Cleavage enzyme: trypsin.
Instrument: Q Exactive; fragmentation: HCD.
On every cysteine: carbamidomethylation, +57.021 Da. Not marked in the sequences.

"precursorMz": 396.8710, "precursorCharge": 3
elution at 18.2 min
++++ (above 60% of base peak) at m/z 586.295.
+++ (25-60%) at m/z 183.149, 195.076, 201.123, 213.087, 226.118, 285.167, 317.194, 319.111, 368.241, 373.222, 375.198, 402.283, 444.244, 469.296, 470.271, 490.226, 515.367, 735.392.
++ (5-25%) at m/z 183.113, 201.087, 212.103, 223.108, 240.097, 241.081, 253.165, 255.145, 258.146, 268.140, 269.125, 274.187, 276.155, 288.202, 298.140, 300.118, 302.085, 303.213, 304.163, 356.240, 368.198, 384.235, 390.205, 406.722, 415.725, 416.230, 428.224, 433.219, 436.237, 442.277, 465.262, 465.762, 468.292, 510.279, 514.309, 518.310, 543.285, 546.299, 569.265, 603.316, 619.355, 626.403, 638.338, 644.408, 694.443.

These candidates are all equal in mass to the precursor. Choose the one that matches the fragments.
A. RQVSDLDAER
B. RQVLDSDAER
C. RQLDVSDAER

Selected: A, RQVSDLDAER. Matched b and y ions per candidate: 7 for A, 5 for B and 4 for C.

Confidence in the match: high
Peak annotations: [(268.140, "b2-NH3"), (285.167, "b2"), (304.163, "y2"), (356.240, "a3"), (375.198, "y3"), (384.235, "b3"), (490.226, "y4"), (569.265, "b5-NH3"), (586.295, "b5"), (603.316, "y5")]